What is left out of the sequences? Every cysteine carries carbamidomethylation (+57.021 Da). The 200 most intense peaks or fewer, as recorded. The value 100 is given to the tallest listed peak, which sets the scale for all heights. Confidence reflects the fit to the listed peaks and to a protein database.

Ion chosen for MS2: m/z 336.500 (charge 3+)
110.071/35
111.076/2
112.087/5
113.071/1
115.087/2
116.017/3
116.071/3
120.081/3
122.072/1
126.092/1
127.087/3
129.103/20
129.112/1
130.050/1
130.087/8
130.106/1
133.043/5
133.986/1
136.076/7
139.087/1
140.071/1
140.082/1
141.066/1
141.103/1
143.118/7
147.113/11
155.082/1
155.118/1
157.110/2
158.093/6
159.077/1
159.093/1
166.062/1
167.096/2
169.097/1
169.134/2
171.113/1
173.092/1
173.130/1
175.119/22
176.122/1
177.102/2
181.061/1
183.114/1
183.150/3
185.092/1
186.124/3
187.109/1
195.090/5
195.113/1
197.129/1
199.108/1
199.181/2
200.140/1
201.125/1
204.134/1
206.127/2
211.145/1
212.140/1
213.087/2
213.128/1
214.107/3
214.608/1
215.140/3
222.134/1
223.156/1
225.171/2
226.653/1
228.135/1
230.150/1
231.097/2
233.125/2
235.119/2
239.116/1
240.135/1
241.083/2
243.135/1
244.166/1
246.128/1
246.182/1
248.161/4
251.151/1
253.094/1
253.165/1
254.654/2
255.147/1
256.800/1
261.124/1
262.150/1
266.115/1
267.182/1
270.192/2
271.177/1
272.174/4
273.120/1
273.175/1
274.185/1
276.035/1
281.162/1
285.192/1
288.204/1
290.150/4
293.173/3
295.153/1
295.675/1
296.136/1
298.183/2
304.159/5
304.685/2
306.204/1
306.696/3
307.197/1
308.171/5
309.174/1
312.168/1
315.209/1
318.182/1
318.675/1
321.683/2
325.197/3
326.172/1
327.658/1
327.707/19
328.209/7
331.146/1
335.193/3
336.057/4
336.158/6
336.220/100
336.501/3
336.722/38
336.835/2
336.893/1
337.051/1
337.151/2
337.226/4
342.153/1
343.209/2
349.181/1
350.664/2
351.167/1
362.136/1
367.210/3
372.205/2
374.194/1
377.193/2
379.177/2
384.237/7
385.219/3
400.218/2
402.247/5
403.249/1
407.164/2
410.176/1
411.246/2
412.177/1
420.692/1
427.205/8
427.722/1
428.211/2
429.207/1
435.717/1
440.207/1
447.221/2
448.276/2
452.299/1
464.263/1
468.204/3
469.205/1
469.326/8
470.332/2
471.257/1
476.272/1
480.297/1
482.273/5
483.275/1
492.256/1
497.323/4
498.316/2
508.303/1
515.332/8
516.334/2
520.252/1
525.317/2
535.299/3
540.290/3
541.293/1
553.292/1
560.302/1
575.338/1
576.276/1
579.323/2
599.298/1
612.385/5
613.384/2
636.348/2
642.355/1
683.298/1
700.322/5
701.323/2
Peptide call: HGICLHDR
Certainty: 99%
Mods: only the fixed ones
Molecular formula: C41H66N16O12S
Matched intensity: 22%
Bond coverage: 7 of 7
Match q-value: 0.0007
Protein's organism: Bombyx mori
Measured neutral mass: 1006.478 Da
Explained peaks: 110.071 = immonium H; 175.119 = y1; 427.205 = y3; 158.093 = y1-NH3; 195.090 = b2; 308.171 = b3; 133.043 = immonium C(cam); 112.087 = immonium R-NH3; 700.322 = y5; 290.150 = y2; 468.204 = b4; 214.107 = y3²⁺; 336.501 = prec³⁺; 540.290 = y4; 336.835 = prec³⁺ iso1; 428.211 = y3 iso1; 350.664 = y5²⁺; 167.096 = a2; 111.076 = immonium H iso1; 701.323 = y5 iso1; 157.110 = y1-H2O; 331.146 = internal GIC; 440.207 = a4; 683.298 = y5-NH3; 176.122 = y1 iso1; 541.293 = y4 iso1; 410.176 = y3-NH3; 273.120 = y2-NH3; 469.205 = b4 iso1; 129.112 = immonium R; 214.608 = y3²⁺ iso1; 309.174 = b3 iso1; 351.167 = y5²⁺ iso1; 435.717 = y7²⁺; 342.153 = y5-NH3²⁺
Likely interfering peptide: GKVDAETGHISTK (4+, m/z 336.43): 147.113 = y1; 186.124 = b2; 248.161 = y2; 285.192 = b3; 335.193 = y3; 400.218 = b4; 448.276 = y4; 471.257 = b5; 642.355 = y6

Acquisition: Sample: Bombyx mori. Sample conditions: material: whole animal; time: pupa, day 3 post-pupation; stage: pupa. The protein sample was treated with trypsin for digestion. The spectra come from Orbitrap Exploris 480, and fragmentation was by HCD.